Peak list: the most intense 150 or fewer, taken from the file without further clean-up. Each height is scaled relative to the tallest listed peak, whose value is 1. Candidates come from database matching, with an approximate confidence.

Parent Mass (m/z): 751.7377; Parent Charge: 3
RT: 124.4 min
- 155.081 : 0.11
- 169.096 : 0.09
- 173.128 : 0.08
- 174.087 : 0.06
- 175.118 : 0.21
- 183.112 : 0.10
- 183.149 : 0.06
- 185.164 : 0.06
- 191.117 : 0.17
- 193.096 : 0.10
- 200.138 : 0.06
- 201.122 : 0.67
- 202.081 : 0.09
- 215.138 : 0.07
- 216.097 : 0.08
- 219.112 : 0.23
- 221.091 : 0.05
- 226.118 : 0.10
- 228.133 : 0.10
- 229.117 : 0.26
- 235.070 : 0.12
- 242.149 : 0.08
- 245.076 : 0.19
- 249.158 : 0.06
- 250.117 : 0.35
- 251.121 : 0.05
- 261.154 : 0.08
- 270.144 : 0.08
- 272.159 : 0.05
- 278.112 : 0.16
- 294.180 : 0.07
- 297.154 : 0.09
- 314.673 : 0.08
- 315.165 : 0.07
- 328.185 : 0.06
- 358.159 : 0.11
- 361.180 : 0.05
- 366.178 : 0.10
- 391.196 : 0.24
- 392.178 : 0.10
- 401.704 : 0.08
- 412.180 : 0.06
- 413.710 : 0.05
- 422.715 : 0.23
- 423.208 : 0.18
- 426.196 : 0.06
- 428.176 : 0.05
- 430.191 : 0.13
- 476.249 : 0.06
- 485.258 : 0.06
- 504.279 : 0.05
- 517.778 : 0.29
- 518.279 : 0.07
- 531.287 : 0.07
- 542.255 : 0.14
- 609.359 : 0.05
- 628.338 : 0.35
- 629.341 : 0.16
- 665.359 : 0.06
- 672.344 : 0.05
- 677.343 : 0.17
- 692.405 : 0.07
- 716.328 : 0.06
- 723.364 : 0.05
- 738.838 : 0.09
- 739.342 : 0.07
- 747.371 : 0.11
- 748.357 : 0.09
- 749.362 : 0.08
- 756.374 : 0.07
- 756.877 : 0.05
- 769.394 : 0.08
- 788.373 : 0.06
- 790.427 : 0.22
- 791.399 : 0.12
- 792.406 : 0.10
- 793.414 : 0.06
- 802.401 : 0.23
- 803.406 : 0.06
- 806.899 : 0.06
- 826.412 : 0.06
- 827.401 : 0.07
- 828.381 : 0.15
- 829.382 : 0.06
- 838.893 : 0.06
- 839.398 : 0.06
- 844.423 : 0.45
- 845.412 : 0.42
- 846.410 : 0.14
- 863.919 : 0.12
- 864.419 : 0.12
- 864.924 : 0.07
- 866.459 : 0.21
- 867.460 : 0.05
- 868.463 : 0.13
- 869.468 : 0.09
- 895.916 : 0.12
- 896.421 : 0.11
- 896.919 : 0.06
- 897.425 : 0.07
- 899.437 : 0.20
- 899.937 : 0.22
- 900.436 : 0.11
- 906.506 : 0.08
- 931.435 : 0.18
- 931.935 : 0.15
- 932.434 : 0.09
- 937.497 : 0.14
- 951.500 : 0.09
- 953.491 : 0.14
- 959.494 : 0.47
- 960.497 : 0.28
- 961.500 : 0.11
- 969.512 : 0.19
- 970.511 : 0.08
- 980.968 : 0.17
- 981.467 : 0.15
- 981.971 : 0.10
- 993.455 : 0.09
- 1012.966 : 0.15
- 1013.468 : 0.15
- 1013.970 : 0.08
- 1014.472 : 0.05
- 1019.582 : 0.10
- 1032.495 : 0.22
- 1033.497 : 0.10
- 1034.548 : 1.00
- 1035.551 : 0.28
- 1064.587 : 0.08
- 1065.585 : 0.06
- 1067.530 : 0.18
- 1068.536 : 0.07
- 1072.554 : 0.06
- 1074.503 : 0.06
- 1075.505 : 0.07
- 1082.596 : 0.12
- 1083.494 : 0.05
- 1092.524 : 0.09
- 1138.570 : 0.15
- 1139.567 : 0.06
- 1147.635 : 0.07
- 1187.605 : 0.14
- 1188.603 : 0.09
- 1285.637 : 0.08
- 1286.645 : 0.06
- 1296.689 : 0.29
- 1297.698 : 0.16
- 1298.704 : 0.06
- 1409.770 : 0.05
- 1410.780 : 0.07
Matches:
1. NYLLQHVTIVDLPGTGDRNK, probability 99%
Elemental formula: C99H161N29O31
Precursor mass error: -0.0 ppm
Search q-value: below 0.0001
From protein: Nuclear GTPase SLIP-GC-like (LOC115575308, A0A671Y207)
Observed mass: 2252.191 Da
Order not shown by the fragments: N1-Y2, Q5-H6, V10-D11, G14-R18, N19-K20
Fragment annotation:
- 216.097: internal GTG
- 250.117: a2
- 251.121: a2 13C
- 261.154: y2
- 278.112: b2
- 328.185: internal IVD
- 391.196: b3
- 413.710: y8-H2O++
- 422.715: y8++
- 428.176: internal PGTGD
- 476.249: b8-H2O++
- 485.258: b8++
- 504.279: b4
- 672.344: y6-H2O
- 747.371: y7
- 769.394: b6
- 826.412: y8-H2O
- 827.401: y8-NH3
- 844.423: y8
- 866.459: y16-H2O++
- 868.463: b7
- 869.468: b7 13C
- 951.500: b8-H2O
- 969.512: b8
- 970.511: b8 13C
- 1064.587: b9-H2O
- 1065.585: b9-H2O 13C
- 1082.596: b9
- 1296.689: b11
- 1297.698: b11 13C
- 1298.704: b11 13C2
- 1409.770: b12
- 1410.780: b12 13C

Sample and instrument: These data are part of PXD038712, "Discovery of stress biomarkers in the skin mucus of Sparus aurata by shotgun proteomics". In terms of species, the sample is from Sparus aurata. Sample conditions: material: skin mucus; treatment: hypoxia. Digestion: trypsin. The instrument was Q Exactive.